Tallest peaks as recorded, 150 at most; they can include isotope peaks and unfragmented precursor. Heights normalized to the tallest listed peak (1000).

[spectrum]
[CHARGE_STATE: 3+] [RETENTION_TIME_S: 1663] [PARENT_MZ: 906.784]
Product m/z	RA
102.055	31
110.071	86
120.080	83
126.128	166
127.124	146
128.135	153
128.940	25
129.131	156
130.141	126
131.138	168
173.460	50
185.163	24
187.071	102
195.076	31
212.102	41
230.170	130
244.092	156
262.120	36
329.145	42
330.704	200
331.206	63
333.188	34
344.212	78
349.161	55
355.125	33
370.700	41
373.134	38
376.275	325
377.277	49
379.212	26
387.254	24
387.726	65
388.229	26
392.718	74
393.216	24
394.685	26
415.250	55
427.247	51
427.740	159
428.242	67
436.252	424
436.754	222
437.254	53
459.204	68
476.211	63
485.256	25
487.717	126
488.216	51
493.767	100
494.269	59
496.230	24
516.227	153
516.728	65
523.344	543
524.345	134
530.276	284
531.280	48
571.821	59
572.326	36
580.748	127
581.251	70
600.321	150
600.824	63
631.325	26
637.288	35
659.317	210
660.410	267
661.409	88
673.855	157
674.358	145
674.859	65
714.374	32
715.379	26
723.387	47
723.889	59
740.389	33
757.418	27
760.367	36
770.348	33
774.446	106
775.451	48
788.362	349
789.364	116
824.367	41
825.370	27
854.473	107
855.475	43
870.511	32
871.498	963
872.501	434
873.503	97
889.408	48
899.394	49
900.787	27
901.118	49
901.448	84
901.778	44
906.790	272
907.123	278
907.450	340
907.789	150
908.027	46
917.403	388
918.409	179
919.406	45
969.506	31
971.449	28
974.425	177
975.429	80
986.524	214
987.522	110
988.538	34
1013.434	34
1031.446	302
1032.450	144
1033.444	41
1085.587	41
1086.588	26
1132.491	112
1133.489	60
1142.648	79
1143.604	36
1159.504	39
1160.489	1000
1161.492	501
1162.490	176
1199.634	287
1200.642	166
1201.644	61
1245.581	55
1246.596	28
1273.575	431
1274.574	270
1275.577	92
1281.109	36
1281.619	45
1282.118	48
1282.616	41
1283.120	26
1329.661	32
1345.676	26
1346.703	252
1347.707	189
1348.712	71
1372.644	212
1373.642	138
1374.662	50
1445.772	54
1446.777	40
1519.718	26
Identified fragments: 376.275 = y1 +K[TMT6plex] | 523.344 = y2 +F | 330.704 = y3²⁺ +H | 774.446 = y4 +N | 387.726 = y4²⁺ | 871.498 = y5 +P | 436.252 = y5²⁺ | 986.524 = y6 +D | 493.767 = y6²⁺ | 1085.587 = y7 +V | 1199.634 = y9 +GG | 600.321 = y9²⁺ | 1346.703 = y10 +F | 673.855 = y10²⁺ | 1445.772 = y11 +V | 723.387 = y11²⁺ | 344.212 = b1 +[TMT6plex]-N | 415.250 = b2 +A | 530.276 = b3 +D | 659.317 = b4 +E | 788.362 = b5 +E | 917.403 = b6 +E | 974.425 = b7 +G | 1031.446 = b8 +G | 1160.489 = b9 +E | 1273.575 = b10 +L | 1372.644 = b11 +V | 1519.718 = b12 +F | 757.418 = y4-NH3 | 379.212 = y4-NH3²⁺ | 854.473 = y5-NH3 | 427.740 = y5-NH3²⁺ | 969.506 = y6-NH3 | 485.256 = y6-NH3²⁺ | 770.348 = b5-H2O | 899.394 = b6-H2O | 1013.434 = b8-H2O | 387.254 = a2 | 631.325 = a4 | 760.367 = a5 | 889.408 = a6 | 1132.491 = a9 | 1245.581 = a10 | 900.787 = p-H2O³⁺ | 906.790 = p³⁺ | 187.071 = AD internal | 212.102 = PN internal | 244.092 = EGG internal | 262.120 = FGG internal | 329.145 = GGVD internal | 349.161 = PNH internal | 373.134 = EEGG internal | 496.230 = PNHF internal | 102.055 = imm E | 110.071 = imm H | 120.080 = imm F | 230.170 = tag ion | 126.128 = reporter ion | 127.124 = reporter ion | 128.135 = reporter ion | 129.131 = reporter ion | 130.141 = reporter ion | 131.138 = reporter ion | 331.206 = y3²⁺+i | 377.277 = y1+i | 388.229 = y4²⁺+i | 428.242 = y5-NH3²⁺+i | 436.754 = y5²⁺+i | 437.254 = y5²⁺+2i | 494.269 = y6²⁺+i | 524.345 = y2+i | 531.280 = b3+i | 600.824 = y9²⁺+i | 674.358 = y10²⁺+i | 674.859 = y10²⁺+2i | 723.889 = y11²⁺+i | 775.451 = y4+i | 789.364 = b5+i | 855.475 = y5-NH3+i | 872.501 = y5+i | 873.503 = y5+2i | 901.118 = p-H2O³⁺+i | 901.448 = p-H2O³⁺+2i | 901.778 = p-H2O³⁺+3i | 907.123 = p³⁺+i | 907.450 = p³⁺+2i | 907.789 = p³⁺+3i | 918.409 = b6+i | 919.406 = b6+2i | 975.429 = b7+i | 987.522 = y6+i | 1032.450 = b8+i | 1033.444 = b8+2i | 1086.588 = y7+i | 1133.489 = a9+i | 1161.492 = b9+i | 1162.490 = b9+2i | 1200.642 = y9+i | 1201.644 = y9+2i | 1274.574 = b10+i | 1275.577 = b10+2i | 1347.707 = y10+i | 1348.712 = y10+2i | 1373.642 = b11+i | 1446.777 = y11+i
Possible sequences:
- [TMT6plex]-NADEEEGGELVFGGVDPNHFK[TMT6plex] (prob. 99%)
Theoretical neutral mass: 2717.3339 Da; Order not shown by the fragments: none

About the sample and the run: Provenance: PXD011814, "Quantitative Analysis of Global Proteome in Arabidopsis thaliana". The sample was sourced from Arabidopsis thaliana. Digestion enzyme: trypsin. Spectra were recorded on Q Exactive using HCD fragmentation.